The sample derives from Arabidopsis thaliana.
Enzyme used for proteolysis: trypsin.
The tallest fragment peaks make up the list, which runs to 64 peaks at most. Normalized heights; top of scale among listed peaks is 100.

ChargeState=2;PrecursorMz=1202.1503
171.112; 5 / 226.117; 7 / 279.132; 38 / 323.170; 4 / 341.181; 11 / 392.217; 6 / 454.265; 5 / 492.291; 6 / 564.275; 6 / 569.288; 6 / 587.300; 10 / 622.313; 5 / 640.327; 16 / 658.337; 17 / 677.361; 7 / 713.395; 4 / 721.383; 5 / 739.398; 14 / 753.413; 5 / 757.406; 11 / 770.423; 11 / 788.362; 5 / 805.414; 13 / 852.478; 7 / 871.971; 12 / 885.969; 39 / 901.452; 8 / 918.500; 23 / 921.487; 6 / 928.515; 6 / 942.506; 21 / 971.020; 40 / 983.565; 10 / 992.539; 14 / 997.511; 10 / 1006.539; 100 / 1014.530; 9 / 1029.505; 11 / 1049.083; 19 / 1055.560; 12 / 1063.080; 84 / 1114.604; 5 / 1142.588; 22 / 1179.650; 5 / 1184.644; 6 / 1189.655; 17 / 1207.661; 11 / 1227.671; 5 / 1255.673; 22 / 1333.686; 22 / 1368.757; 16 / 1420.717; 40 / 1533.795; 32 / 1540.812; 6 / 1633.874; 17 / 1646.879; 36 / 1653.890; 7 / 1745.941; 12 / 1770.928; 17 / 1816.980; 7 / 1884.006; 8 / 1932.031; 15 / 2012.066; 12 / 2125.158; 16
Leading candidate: VASTIDAVLLSHPDTLHIGALPY, probability 99%
PTMs: none; Chemical formula: C110H175N27O33; Calculated mass: 2402.2846 Da; Order taken from the database: V1-A2, S3-I5, P13-L16, P22-Y23
Peak annotations: b2 = 171.112, y2 = 279.132, b4-H2O = 341.181, y3 = 392.217, b5-H2O = 454.265, internal-PDTLH = 564.275, b6-H2O = 569.288, b6 = 587.300, b7-H2O = 640.327, b7 = 658.337, internal-PDTLHI = 677.361, b8-H2O = 739.398, b8 = 757.406, y7 = 770.423, b9-H2O = 852.478, b17++ = 885.969, b18++ = 942.506, b19++ = 971.020, b10 = 983.565, b20++ = 1006.539, b21++ = 1063.080, b12-H2O = 1189.655, b12 = 1207.661, y12 = 1333.686, y13 = 1420.717, y14 = 1533.795, b16 = 1633.874, y15 = 1646.879, y16 = 1745.941, b17 = 1770.928, y17 = 1816.980, b18 = 1884.006, y18 = 1932.031, b20 = 2012.066, b21 = 2125.158